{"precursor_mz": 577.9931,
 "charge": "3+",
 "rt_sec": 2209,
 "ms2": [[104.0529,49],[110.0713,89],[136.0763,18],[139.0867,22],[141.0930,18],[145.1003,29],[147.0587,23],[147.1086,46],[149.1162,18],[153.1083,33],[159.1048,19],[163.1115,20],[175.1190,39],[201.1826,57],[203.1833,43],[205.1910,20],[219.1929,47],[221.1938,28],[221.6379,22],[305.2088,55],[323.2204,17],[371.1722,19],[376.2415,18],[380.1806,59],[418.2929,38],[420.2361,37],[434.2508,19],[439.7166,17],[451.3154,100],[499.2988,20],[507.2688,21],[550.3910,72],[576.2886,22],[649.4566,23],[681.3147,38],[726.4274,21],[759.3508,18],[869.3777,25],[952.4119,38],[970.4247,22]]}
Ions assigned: y1 +K[iTRAQ8plex] = 451.3154 | y2 +V = 550.3910 | y3 +V = 649.4566 | b1 +[iTRAQ8plex]-D = 420.2361 | b2 +S = 507.2688 | b3 +C[Propionamide] = 681.3147 | b5 +MG = 869.3777 | b6 +T = 970.4247 | b6-H2O = 952.4119 | imm M = 104.0529 | cleaved tag = 305.2088
Putative peptide: [iTRAQ8plex]-DSC[Propionamide]MGTLVVK[iTRAQ8plex]
Est. probability: 90%
PTMs: an iTRAQ 8-plex tag on the N-terminus, propionamide on C3 and an iTRAQ 8-plex tag on K10 | Theoretical neutral mass: 1730.9520 Da | Backbone bonds with an ion: 8 of 9 | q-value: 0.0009 | Observed mass: 1730.957 Da

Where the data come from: Organism of origin: Capra hircus. Recorded for this sample: strain: Anhui white goat; material: ovary; itraq mix: prepubertal and pubertal ovaries. Proteins were proteolysed with trypsin. Analysis was carried out on Q Exactive HF.